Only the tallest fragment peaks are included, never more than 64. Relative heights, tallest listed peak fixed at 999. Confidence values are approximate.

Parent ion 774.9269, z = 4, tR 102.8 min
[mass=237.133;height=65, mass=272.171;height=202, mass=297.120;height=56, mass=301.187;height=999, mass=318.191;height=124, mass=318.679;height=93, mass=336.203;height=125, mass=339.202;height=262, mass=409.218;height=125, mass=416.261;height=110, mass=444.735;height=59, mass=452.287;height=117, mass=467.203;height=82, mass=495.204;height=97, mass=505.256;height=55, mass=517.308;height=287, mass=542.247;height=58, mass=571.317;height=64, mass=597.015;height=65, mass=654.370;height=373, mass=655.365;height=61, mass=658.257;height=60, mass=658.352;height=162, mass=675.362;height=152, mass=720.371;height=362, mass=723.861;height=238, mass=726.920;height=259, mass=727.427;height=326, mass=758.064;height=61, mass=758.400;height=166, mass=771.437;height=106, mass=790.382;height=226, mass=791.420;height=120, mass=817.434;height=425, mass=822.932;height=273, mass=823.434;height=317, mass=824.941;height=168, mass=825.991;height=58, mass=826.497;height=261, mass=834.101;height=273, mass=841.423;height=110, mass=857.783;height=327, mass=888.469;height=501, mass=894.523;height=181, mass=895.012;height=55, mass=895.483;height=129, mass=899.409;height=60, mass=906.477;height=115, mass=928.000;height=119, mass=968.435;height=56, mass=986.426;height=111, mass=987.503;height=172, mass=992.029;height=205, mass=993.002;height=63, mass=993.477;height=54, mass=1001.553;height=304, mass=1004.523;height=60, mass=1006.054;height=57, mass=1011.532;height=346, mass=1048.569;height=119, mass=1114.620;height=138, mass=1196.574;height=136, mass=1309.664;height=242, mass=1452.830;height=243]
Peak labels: y4 416.261; y5 +T 517.308; y6 +H 654.370; y7 +Y 817.434; y7(2+) 409.218; y8 +A 888.469; y8(2+) 444.735; y9 +L 1001.553; y10 +L 1114.620; y13 +PLQ 1452.830; y13(2+) 726.920; y15(2+) +VV 825.991; y16(2+) +H 894.523; b4 495.204; b5 +Y 658.257; b8 +GAL 899.409; b9 +S 986.426; b10(2+) +P 542.247; b11 +I 1196.574; b12 +L 1309.664; b13(2+) +H 723.861; b15(2+) +VV 822.932; b17(2+) +PL 928.000; b18(2+) +Q 992.029; b19(2+) +L 1048.569; y6-H2O(2+) 318.679; b9-H2O 968.435; a4 467.203; HV internal 237.133; HVV internal 336.203; PLQ internal 339.202; PLQL internal 452.287; y13(2+) iso1 727.427; b15(2+) iso1 823.434
Assignment: MPEHYGALSPILHVVPLQLLAYHTAVAR
Probability: 99%
Error: +1.4 ppm; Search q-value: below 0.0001; Taxon: Myxococcus xanthus

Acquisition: The sample material stems from Myxococcus xanthus DK 1622. The sample: strain: DK1622 derivative. Proteolysis: trypsin. Spectra from Q Exactive.